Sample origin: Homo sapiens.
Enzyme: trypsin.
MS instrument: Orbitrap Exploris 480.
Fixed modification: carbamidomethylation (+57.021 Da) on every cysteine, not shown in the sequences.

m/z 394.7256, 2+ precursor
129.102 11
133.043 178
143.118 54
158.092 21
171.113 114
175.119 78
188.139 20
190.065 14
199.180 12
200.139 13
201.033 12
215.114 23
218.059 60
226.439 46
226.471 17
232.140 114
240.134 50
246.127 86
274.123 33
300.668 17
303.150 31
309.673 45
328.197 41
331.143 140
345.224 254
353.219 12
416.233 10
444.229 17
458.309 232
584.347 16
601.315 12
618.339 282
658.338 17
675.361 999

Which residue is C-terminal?
The residue is arginine (R).

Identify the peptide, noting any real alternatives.
IGCIIGR
Assignment confidence: 95%

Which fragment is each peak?
- 675.361: y6+
- 618.339: y5+
- 345.224: y3+
- 458.309: y4+
- 133.043: Imm-C(cam)
- 331.143: b3+
- 232.140: y2+
- 171.113: b2+
- 246.127: int CI-CO
- 175.119: y1+
- 218.059: int GC
- 143.118: a2+
- 309.673: y5++
- 328.197: y3-NH3+
- 274.123: int CI
- 303.150: a3+
- 215.114: y2-NH3+
- 158.092: y1-NH3+
- 444.229: b4+
- 658.338: y6-NH3+
- 190.065: int GC-CO
- 601.315: y5-NH3+
- 416.233: a4+

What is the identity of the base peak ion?
m/z 675.361 represents y6+, namely the last 6 residues (GCIIGR), charge 1+.

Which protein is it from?
Poly(rC)-binding protein 1 (PCBP1, Q15365), residues 291 to 297 (other genes whose proteins hold it: 3).

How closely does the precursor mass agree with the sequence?
m/z calculated: 394.7260. Resulting error: -1.0 ppm.